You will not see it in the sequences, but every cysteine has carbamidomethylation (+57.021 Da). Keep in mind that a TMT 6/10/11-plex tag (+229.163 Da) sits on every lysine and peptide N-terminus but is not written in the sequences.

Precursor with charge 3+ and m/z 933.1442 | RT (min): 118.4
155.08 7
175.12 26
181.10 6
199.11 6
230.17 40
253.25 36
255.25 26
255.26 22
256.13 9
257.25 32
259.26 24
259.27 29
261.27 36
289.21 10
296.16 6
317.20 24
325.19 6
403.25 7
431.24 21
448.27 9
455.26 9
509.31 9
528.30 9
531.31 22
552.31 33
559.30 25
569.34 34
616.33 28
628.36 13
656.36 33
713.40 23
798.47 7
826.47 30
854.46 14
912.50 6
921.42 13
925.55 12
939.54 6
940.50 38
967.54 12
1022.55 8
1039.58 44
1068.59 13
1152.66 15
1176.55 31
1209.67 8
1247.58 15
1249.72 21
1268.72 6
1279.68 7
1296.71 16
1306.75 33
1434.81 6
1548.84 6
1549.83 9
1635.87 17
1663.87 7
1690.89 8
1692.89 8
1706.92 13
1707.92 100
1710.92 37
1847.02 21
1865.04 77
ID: SPNQPTLTGPTQVAPGTPTTWTCR (confidence 90%)
Modified residues: only the fixed ones
Formula: C118[13C]4H194N33[15N]O39S
Calculated monoisotopic mass: 2796.4068 Da
Precursor mass error: +1.4 ppm
Matched intensity: 20%
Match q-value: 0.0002
Measured neutral mass: 2796.411 Da
Order taken from the database: P2-N3, P5-T6, G9-V13, P15-T17, P18-C23
Peak assignments:
- whole tag, 230.17
- b4, 656.36
- y10, 1176.55
- y1, 175.12
- b1, 317.20
- y11, 1247.58
- b6, 854.46
- a4, 628.36
- b8, 1068.59
- y7, 921.42
- b7, 967.54
- a1, 289.21
- b3, 528.30
- a7, 939.54
Probably mixed in: SNQGPLNVLGSPPTVR [z=2] - b2 431.24, b3 559.30, y5 569.34, b4 616.33, y7 713.40, y9 925.55, b7 940.50, b8 1039.58, b9 1152.66, y12 1249.72, b11 1296.71, y13 1306.75, y14 1434.81, y15 1548.84

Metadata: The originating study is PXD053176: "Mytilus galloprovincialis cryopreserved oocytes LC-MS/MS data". Organism of origin: Mytilus galloprovincialis. Conditions of this sample: material: oocytes; multiplexed conditions: seawater control, DMSO 1.5 M, ethylene glycol 1.5 M, each cryoprotectant with flash freezing or monitored slow freezing; fraction: 6. Proteolysis: trypsin. Tandem mass spectra were obtained on LTQ Orbitrap Elite.